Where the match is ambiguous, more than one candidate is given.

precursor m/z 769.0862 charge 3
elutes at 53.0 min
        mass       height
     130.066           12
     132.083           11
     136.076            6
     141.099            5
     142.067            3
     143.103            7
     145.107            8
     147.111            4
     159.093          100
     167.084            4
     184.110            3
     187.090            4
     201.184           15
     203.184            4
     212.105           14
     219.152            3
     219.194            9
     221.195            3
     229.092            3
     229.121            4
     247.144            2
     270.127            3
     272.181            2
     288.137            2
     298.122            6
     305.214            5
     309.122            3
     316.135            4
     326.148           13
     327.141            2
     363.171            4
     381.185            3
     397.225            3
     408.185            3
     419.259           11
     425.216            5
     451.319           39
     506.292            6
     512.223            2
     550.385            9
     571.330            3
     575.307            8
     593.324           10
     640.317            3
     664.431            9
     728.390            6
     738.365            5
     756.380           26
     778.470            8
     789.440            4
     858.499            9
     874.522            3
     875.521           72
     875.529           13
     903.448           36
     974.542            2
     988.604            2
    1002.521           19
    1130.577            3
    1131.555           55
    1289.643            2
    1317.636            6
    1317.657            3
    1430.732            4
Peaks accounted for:
451.319,y1
550.385,y2
664.431,y3
778.470,y4
875.521,y5
988.604,y6
419.259,b1
506.292,b2
593.324,b3
756.380,b4
903.448,b5
1002.521,b6
1131.555,b7
1317.636,b8
1430.732,b9
858.499,y5-NH3
575.307,b3-H2O
738.365,b4-H2O
728.390,a4
1289.643,a8
229.092,internal NN
247.144,internal FV
326.148,internal PNN
397.225,internal WIP
425.216,internal PNNV
136.076,imm Y
159.093,imm W
305.214,intact tag
Suggested sequence: (+304.21)-NSSYFVEWIPNNVK(+304.21)
ID confidence: secure, 99%
Modifications: an iTRAQ 8-plex tag on the N-terminus and an iTRAQ 8-plex tag on K14; Calculated monoisotopic mass: 2304.2364 Da; Explained intensity: 72%; Bonds covered: 13 of 13; Observed mass: 2304.237 Da

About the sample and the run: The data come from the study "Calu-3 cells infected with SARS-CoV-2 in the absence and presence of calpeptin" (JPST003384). Species sampled: Homo sapiens. The digestion used trypsin. Data acquired on TripleTOF 5600.